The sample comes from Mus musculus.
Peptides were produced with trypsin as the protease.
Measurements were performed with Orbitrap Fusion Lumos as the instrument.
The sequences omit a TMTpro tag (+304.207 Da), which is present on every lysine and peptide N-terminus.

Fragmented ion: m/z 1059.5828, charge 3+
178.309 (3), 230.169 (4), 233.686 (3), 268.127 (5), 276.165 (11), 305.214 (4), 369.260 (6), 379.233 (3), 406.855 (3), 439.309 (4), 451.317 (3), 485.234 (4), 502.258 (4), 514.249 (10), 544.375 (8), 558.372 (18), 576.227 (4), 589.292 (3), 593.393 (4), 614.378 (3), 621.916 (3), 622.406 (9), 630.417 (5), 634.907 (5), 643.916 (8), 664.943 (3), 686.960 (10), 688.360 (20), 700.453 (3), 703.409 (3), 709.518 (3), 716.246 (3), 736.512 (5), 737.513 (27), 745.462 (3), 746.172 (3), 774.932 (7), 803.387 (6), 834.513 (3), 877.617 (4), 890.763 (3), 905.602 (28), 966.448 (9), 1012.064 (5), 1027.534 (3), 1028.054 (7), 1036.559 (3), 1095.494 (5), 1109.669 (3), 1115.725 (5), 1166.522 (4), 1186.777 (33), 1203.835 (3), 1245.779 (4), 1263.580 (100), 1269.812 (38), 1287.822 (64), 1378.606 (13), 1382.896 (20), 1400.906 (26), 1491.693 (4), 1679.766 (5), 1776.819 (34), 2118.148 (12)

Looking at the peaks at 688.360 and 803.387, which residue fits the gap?
They sit 115.027 apart, and that matches aspartate (D) (residue mass 115.027).

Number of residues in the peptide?
Residue count: 24.

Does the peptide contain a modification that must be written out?
No, there is none to report.

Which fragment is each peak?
[(276.165, "y2"), (502.258, "y4"), (589.292, "y5"), (688.360, "y6"), (803.387, "y7"), (966.448, "y8"), (1095.494, "y9"), (1166.522, "y10"), (1263.580, "y11"), (1378.606, "y12"), (1491.693, "y13"), (1679.766, "y15"), (1776.819, "y16"), (737.513, "b1"), (369.260, "b1 2+"), (905.602, "b3"), (558.372, "b5 2+"), (1186.777, "b6"), (1287.822, "b7"), (1400.906, "b8"), (485.234, "y4-NH3"), (1269.812, "b7-H2O"), (1382.896, "b8-H2O"), (834.513, "b11-H2O 2+"), (709.518, "a1"), (379.233, "int. PAPL"), (514.249, "int. PSTLD"), (576.227, "int. PAEYD"), (305.214, "whole tag")]

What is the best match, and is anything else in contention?
KPAPLATLPSTLDPAEYDVSPETR - 99%

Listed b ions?
b1, b3, b5, b6, b7 and b8.

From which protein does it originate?
NADH dehydrogenase [ubiquinone] 1 beta subcomplex subunit 4 (Ndufb4, Q9CQC7), residues 7 to 30.

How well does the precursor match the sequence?
m/z (calc) = 1059.5827; error = +0.1 ppm.